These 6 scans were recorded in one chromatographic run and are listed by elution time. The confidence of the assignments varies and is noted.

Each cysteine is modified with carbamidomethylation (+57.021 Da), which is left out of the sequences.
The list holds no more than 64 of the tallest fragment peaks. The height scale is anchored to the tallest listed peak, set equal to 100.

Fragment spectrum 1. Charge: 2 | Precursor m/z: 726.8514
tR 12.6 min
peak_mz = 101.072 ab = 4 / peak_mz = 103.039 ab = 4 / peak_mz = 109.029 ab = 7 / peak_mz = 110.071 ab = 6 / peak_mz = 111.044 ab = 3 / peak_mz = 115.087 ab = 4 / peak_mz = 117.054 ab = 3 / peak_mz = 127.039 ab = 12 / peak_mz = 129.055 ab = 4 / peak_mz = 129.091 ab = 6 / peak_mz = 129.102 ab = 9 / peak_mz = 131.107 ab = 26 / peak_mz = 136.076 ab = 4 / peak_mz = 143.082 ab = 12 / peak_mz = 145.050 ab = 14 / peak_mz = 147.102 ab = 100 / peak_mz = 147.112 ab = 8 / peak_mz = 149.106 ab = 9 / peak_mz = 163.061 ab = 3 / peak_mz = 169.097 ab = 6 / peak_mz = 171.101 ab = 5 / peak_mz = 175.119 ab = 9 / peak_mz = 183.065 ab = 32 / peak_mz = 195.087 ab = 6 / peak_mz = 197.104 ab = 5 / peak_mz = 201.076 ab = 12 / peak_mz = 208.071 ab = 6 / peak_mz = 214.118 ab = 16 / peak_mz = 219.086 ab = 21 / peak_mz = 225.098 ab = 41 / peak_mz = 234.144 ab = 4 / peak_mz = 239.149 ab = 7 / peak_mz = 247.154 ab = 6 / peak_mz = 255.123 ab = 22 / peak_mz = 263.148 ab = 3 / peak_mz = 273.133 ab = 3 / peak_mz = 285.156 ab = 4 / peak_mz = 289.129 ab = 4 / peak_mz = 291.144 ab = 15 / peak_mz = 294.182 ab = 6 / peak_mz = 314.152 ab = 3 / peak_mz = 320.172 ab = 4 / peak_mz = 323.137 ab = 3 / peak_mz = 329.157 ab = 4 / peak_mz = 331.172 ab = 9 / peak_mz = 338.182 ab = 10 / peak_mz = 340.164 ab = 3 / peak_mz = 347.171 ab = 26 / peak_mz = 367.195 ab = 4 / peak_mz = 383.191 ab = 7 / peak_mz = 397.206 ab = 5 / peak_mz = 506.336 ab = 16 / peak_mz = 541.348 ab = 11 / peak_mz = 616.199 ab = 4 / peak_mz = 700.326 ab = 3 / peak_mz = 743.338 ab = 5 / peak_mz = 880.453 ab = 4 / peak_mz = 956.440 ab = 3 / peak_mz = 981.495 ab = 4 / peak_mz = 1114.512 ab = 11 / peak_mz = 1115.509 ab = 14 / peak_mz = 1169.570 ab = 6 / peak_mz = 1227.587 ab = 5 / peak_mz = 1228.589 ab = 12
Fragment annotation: 175.119 is y1 | 956.440 is y10 | 1114.512 is y12 | 1227.587 is y13 | 225.098 is b2 | 338.182 is b3 | 320.172 is b3-H2O | 197.104 is a2 | 110.071 is imm. H | 1115.509 is y12 iso1 | 1228.589 is y13 iso1
Ranking: {"SHLGTGSSSFSATGR selected as M+1": "more likely than not, 70%"}
Precursor neutral mass: 1451.688 Da (M+1 peak)

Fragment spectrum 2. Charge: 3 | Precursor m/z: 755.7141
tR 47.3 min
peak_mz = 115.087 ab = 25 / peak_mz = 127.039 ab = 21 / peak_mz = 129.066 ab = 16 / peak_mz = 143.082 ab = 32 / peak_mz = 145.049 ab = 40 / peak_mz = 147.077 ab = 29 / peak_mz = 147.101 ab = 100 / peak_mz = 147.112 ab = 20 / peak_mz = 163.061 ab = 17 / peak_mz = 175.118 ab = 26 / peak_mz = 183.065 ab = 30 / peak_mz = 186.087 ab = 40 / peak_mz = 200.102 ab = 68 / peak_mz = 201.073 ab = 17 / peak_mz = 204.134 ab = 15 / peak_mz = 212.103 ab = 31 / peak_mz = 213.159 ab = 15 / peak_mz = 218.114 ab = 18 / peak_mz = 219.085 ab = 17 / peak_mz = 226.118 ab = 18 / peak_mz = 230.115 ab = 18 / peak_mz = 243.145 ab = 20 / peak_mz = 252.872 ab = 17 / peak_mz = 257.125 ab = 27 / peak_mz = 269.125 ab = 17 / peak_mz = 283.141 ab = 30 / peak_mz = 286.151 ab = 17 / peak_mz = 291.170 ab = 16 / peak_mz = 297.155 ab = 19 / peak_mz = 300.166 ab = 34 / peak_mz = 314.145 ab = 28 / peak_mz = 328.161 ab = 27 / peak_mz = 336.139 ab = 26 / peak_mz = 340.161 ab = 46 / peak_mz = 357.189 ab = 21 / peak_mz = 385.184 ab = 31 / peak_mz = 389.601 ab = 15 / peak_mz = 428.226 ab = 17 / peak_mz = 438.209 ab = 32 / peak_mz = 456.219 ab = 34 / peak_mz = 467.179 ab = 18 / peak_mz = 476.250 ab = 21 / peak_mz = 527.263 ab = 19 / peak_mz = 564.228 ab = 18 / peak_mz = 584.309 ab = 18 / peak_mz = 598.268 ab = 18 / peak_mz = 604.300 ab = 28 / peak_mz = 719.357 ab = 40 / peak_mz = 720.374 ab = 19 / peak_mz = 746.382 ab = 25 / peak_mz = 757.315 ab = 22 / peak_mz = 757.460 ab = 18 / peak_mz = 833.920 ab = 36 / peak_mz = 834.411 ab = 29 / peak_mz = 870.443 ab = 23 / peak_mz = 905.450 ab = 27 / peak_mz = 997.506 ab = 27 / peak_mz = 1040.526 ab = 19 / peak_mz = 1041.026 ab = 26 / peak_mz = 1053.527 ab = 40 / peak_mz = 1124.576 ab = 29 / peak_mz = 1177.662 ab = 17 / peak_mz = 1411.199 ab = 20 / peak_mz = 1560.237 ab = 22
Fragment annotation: 147.112 is y1 | 204.134 is y2 | 291.170 is y3 | 476.250 is y6 | 604.300 is y8 | 746.382 is y10 | 1053.527 is y13 | 1124.576 is y14 | 719.357 is y19++ | 833.920 is y22++ | 997.506 is y27++ | 143.082 is b2 | 200.102 is b3 | 328.161 is b5 | 385.184 is b6 | 456.219 is b7 | 527.263 is b8 | 230.115 is y6-NH3++ | 438.209 is b7-H2O | 115.087 is a2 | 300.166 is a5 | 357.189 is a6 | 428.226 is a7 | 186.087 is internal GAG | 257.125 is internal AGAG
Ranking: {"AAGAGGAAASAAGGGAAAGLHAAGAGAGSGK selected as M+1": "almost certain, 99%"}
Backbone bonds with an ion: 17 of 30
Protein match: S-acyltransferase (CHLRE_10g429600v5, A0A2K3D9R9)
Position in protein: 282-312
Organism: Chlamydomonas reinhardtii
Precursor neutral mass: 2264.120 Da (M+1 peak)

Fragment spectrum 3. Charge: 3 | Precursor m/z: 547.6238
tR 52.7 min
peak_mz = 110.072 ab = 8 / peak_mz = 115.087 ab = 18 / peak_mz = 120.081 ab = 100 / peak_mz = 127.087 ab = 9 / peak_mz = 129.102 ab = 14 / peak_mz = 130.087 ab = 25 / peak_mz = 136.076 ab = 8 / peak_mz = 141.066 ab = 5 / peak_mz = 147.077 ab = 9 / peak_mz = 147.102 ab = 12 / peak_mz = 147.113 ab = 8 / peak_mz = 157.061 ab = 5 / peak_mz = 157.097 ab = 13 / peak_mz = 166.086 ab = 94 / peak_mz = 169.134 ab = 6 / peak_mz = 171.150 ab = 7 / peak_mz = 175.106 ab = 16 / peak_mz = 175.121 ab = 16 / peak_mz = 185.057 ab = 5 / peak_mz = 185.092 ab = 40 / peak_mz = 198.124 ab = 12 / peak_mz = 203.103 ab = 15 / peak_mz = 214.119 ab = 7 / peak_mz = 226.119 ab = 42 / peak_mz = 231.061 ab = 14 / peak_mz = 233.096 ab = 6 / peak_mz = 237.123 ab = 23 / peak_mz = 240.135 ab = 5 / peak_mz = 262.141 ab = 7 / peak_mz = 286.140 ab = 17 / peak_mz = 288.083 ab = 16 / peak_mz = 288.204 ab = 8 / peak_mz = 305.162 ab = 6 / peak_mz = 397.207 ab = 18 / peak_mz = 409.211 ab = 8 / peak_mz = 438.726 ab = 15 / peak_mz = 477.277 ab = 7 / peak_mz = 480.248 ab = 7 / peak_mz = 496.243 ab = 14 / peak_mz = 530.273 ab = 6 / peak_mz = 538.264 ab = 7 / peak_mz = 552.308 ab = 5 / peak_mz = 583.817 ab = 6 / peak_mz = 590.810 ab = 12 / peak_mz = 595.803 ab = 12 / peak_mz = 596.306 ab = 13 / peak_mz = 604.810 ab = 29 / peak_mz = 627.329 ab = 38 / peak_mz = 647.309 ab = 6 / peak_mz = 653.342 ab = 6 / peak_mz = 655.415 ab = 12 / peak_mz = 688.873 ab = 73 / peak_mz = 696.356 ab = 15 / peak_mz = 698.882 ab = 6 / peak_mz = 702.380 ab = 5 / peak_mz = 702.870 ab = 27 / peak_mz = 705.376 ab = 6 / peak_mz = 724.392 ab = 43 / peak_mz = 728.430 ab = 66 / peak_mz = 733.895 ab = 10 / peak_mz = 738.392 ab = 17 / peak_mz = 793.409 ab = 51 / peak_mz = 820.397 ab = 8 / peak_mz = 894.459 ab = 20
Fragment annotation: 166.086 is y1 | 237.123 is y2 | 733.895 is y15++ | 530.273 is b6 | 627.329 is b7 | 604.810 is b13++ | 653.342 is b14++ | 702.870 is b15++ | 738.392 is b16++ | 157.061 is b2-H2O | 305.162 is b7-H2O++ | 595.803 is b13-H2O++ | 596.306 is b13-NH3++ | 147.077 is a2 | 120.081 is imm. F
Ranking: {"SSAGARPPRPGSSPVAF": "more likely than not, 80%"}
Precursor neutral mass: 1639.850 Da

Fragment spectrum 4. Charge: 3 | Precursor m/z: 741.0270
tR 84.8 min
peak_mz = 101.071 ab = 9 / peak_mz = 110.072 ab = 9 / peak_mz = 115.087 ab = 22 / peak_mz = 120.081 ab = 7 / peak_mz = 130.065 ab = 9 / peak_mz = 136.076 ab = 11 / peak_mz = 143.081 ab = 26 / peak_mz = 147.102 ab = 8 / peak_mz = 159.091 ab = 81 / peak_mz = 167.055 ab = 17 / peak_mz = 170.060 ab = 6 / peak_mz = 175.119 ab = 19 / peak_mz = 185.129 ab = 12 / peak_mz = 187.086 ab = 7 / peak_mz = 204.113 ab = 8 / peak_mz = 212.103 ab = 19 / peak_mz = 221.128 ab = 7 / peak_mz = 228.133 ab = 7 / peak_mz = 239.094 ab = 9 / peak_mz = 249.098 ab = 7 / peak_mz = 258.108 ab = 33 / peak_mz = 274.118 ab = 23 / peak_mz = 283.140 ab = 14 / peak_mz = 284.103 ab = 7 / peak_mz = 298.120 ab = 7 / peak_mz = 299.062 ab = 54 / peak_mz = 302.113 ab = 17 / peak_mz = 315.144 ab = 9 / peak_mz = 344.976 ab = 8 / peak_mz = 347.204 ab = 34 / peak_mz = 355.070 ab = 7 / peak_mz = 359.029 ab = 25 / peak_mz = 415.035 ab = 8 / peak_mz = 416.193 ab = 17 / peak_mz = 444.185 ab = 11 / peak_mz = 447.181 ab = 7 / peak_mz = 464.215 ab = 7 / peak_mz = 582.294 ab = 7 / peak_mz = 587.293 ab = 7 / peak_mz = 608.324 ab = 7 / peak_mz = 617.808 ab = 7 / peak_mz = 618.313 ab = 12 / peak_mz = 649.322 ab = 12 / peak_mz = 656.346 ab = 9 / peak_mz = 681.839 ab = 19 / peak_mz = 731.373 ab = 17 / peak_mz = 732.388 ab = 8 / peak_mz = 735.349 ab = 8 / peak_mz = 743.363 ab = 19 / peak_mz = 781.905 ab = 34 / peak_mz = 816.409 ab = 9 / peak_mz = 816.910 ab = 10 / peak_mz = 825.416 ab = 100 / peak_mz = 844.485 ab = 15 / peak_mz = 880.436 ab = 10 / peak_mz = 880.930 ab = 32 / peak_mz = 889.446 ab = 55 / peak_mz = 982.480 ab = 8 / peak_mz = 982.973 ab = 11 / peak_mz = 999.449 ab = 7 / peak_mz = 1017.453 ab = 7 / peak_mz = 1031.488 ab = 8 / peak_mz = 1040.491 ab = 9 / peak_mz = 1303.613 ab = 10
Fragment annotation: 175.119 is y1 | 347.204 is y3 | 743.363 is y7 | 582.294 is y10++ | 617.808 is y11++ | 681.839 is y12++ | 731.373 is y13++ | 781.905 is y14++ | 825.416 is y15++ | 889.446 is y16++ | 982.480 is y17++ | 143.081 is b2 | 258.108 is b3 | 444.185 is b4 | 880.436 is b16++ | 315.144 is y6-NH3++ | 816.409 is y15-H2O++ | 816.910 is y15-NH3++ | 880.930 is y16-NH3++ | 1031.488 is y18-NH3++ | 1040.491 is b10-H2O | 115.087 is a2 | 416.193 is a4 | 735.349 is p-NH3+++ | 228.133 is internal VQ | 274.118 is internal DW-CO | 302.113 is internal DW | 464.215 is internal QATY | 101.071 is imm. Q | 136.076 is imm. Y | 159.091 is imm. W | 982.973 is y17++ iso1
Ranking: {"AADWQSTVQATYRPPSDATR": "almost certain, 99%"}
Backbone bonds with an ion: 13 of 19
Protein match: Uncharacterized protein (CHLRE_02g095149v5, A0A2K3E1X6)
Position in protein: 80-99
Organism: Chlamydomonas reinhardtii
Precursor neutral mass: 2220.059 Da

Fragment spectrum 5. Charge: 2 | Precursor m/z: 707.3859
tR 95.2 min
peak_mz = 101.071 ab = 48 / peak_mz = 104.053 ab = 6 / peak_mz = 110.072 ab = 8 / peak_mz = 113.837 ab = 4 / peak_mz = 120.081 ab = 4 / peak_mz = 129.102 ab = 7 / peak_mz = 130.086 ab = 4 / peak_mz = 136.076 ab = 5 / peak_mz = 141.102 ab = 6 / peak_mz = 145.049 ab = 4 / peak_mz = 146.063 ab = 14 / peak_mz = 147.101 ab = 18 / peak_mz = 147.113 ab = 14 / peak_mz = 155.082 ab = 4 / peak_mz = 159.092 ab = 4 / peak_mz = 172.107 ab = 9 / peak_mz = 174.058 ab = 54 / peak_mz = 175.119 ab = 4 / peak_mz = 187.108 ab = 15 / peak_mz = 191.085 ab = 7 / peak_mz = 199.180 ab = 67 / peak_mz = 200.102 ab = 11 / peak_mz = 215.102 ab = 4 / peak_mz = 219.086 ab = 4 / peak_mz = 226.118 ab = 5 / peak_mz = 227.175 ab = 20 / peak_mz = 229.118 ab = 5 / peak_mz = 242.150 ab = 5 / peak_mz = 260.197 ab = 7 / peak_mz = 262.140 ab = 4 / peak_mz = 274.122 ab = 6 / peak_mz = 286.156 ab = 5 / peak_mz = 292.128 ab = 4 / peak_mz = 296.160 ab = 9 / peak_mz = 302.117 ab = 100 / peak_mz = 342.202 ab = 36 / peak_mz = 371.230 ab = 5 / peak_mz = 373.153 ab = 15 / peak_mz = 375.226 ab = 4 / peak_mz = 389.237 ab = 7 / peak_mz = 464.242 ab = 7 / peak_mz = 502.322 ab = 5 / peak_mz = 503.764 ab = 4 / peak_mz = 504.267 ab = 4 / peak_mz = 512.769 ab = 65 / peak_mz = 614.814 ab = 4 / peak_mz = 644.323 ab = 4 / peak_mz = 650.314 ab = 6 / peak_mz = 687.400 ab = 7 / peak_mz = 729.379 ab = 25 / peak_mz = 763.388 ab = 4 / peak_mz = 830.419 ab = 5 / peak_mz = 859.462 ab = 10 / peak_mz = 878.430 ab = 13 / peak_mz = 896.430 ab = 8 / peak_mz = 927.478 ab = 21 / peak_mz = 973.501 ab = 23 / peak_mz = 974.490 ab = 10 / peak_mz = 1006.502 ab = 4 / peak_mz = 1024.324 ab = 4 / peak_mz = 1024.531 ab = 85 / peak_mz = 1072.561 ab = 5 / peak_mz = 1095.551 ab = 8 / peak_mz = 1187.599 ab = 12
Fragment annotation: 147.113 is y1 | 260.197 is y2 | 389.237 is y3 | 502.322 is y4 | 687.400 is y6 | 859.462 is y8 | 973.501 is y9 | 1072.561 is y10 | 1187.599 is y11 | 227.175 is b2 | 342.202 is b3 | 129.102 is y1-H2O | 130.086 is y1-NH3 | 371.230 is y3-H2O | 199.180 is a2 | 101.071 is imm. Q
Ranking: {"LIDVNGN[Deamidated]GQIELK": "more likely than not, 80%", "LIDVN[Deamidated]GNGQIELK": "less likely, 15%"}
Localization is not certain.
Protein match: Uncharacterized protein (CHLRE_17g718750v5, A0A2K3CQ70)
Position in protein: 13-25
Organism: Chlamydomonas reinhardtii
Precursor neutral mass: 1412.757 Da

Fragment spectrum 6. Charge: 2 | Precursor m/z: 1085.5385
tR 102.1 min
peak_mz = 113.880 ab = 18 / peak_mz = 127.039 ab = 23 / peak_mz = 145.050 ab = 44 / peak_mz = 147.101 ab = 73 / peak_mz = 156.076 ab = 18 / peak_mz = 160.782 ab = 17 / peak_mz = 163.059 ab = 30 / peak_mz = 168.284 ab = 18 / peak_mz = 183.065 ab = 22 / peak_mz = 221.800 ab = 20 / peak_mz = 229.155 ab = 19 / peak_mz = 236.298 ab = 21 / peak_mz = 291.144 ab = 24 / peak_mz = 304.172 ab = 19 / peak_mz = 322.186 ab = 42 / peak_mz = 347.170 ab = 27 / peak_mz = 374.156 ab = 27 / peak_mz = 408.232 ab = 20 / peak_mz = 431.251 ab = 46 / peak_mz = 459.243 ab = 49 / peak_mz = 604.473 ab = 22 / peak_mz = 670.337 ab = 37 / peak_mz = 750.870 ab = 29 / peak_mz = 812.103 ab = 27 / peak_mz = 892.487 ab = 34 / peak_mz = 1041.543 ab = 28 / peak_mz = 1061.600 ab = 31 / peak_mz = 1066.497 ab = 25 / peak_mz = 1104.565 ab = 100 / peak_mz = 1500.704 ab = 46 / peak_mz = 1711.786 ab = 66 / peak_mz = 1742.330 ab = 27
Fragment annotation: 892.487 is y7 | 1104.565 is y9 | 1500.704 is y13 | 750.870 is y13++ | 322.186 is b3 | 459.243 is b4 | 670.337 is b6 | 1066.497 is b10 | 304.172 is b3-H2O | 431.251 is a4
Ranking: {"LHAHPNPPSDPDQALEYLR": "highly likely, 90%"}
Backbone bonds with an ion: 5 of 18
Precursor neutral mass: 2169.062 Da

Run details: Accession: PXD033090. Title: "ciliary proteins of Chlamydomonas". Sample from Chlamydomonas reinhardtii. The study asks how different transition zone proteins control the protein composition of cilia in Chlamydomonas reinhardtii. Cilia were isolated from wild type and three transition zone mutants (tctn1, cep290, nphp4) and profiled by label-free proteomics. Recorded for this sample: strain: 21gr (CC-1690, mt+); genotype: wild type; material: cilia. The digest was prepared with trypsin. Which instrument and fragmentation? Q Exactive HF and HCD.